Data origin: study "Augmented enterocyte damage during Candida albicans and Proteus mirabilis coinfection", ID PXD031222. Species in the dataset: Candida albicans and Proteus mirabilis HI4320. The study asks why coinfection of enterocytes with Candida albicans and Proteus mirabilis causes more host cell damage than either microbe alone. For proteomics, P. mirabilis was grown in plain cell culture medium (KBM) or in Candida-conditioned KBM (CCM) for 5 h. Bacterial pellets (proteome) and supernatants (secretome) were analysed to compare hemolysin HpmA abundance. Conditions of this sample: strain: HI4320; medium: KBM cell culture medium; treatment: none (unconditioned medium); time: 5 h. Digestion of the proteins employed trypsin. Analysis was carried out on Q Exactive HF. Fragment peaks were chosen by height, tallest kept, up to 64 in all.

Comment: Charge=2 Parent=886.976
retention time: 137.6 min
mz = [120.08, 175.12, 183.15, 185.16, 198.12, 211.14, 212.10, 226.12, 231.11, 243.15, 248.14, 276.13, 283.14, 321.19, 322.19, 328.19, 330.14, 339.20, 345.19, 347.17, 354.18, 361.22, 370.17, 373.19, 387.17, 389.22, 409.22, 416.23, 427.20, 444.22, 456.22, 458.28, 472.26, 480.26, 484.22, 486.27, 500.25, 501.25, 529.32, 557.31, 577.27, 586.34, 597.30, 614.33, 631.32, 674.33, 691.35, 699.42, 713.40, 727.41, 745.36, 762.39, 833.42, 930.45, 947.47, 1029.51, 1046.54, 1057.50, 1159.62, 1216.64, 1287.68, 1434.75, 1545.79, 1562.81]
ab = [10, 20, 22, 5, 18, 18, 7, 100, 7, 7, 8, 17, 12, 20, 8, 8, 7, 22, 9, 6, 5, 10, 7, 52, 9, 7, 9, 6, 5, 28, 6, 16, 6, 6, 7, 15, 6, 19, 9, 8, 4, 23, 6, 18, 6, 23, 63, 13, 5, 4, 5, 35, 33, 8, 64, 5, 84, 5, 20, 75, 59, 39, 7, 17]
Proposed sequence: LPQFAGIVNAAPNASFR
Certainty: 0.99
Modified residues: none | Molecular formula: C81H125N23O22 | Bonds covered: 14 of 16 | From protein: NADH-quinone oxidoreductase (nuoG, B4EZC5) | Measured neutral mass: 1771.937 Da | Residues whose order the peaks leave open: L1-P2, P12-N13
Peak labels: 226.12 is PQ internal, 1046.54 is y10, 1216.64 is y12, 947.47 is y9, 691.35 is y6, 1287.68 is y13, 373.19 is PQF internal, 1434.75 is y14, 762.39 is y7, 833.42 is y8, 444.22 is PQFA internal, 586.34 is a6, 674.33 is y6-NH3, 183.15 is a2, 339.20 is b3, 1159.62 is y11, 175.12 is y1, 321.19 is b3-H2O, 501.25 is PQFAG internal, 211.14 is b2, 614.33 is b6, 198.12 is PQ-CO internal, 1562.81 is y15, 276.13 is QF internal, 458.28 is a4, 486.27 is b4, 699.42 is a7, 283.14 is APN internal, 120.08 is imm. F, 529.32 is a5, 409.22 is y3, 557.31 is b5, 248.14 is QF-CO internal, 322.19 is y2, 930.45 is y9-NH3, 1545.79 is y15-NH3, 212.10 is PN internal, 370.17 is PNAS internal, 389.22 is FAGI internal, 480.26 is y4, 347.17 is QFA internal, 597.30 is b6-NH3, 745.36 is y7-NH3, 354.18 is NAAP internal, 1029.51 is y10-NH3, 577.27 is y5-NH3, 727.41 is b7